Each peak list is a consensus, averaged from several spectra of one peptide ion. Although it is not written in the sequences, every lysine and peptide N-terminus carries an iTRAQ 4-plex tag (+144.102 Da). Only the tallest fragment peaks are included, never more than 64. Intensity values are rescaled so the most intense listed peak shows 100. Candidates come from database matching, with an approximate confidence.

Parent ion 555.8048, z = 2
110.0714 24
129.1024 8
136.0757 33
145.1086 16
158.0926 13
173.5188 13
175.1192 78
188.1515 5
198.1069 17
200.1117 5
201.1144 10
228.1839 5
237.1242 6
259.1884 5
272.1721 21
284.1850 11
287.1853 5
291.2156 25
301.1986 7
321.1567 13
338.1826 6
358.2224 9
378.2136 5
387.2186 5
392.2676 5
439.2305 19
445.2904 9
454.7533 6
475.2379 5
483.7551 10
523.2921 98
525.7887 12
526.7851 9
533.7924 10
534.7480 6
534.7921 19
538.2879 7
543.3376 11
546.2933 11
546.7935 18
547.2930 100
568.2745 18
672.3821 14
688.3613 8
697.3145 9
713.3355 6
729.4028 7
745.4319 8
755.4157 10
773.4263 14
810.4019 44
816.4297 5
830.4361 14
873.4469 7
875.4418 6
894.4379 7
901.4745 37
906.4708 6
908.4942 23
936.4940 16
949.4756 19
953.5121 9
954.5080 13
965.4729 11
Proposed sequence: RIEETYR
Conf.: 0.99
Molecular formula: C45[13C]3H79N14[15N]O15 | Calculated monoisotopic mass: 1109.5951 Da | Matched intensity: 47% | Species: Plasmodium falciparum
Peak labels: 175.1192 = y1+ +R | 338.1826 = y2+ +Y | 439.2305 = y3+ +T | 568.2745 = y4+ +E | 697.3145 = y5+ +E | 810.4019 = y6+ +I | 543.3376 = b3+ +RIE | 672.3821 = b4+ +E | 773.4263 = b5+ +T | 387.2186 = b5++ | 936.4940 = b6+ +Y | 158.0926 = y1-NH3+ | 321.1567 = y2-NH3+ | 755.4157 = b5-H2O+ | 378.2136 = b5-H2O++ | 745.4319 = a5+ | 908.4942 = a6+ | 546.7935 = prec-H2O++ | 547.2930 = prec-NH3++ | 136.0757 = imm Y | 145.1086 = tag ion

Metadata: The sample originates from Plasmodium falciparum. Dissociation method: HCD.